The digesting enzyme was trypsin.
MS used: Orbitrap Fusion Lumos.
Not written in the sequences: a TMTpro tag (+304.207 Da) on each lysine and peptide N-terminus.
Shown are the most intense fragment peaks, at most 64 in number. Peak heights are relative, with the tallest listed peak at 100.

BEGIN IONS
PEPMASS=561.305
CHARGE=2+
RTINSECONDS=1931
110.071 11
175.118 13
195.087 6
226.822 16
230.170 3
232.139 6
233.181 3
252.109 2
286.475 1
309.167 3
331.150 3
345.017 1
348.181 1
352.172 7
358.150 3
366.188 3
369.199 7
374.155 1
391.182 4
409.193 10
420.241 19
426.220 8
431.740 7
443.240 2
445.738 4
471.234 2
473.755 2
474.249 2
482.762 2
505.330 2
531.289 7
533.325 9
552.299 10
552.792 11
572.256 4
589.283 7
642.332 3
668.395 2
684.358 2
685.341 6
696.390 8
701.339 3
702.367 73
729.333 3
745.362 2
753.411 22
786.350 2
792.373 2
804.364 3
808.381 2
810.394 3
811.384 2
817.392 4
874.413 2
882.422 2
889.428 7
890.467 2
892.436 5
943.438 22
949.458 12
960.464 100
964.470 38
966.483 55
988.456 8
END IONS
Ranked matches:
1) DLYGHGR (99%)
Modified residues: only the fixed ones; Calculated mass: 1120.5950 Da; Bonds covered: 6 of 6; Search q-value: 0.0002; Neutral mass: 1120.595 Da
Fragment assignments: 702.367 is y6, 753.411 is b4, 420.241 is b1, 175.118 is y1, 110.071 is imm. H, 552.792 is prec-NH3 2+, 552.299 is prec-H2O 2+, 409.193 is y4-NH3, 533.325 is b2, 696.390 is b3, 426.220 is y4, 589.283 is y5, 352.172 is y3-NH3, 369.199 is y3, 195.087 is GH internal, 232.139 is y2, 685.341 is y6-NH3, 572.256 is y5-NH3, 445.738 is b5 2+, 358.150 is YGH internal, 474.249 is b6 2+, 505.330 is a2, 252.109 is GHG internal, 890.467 is b5, 471.234 is LYGH internal, 668.395 is a3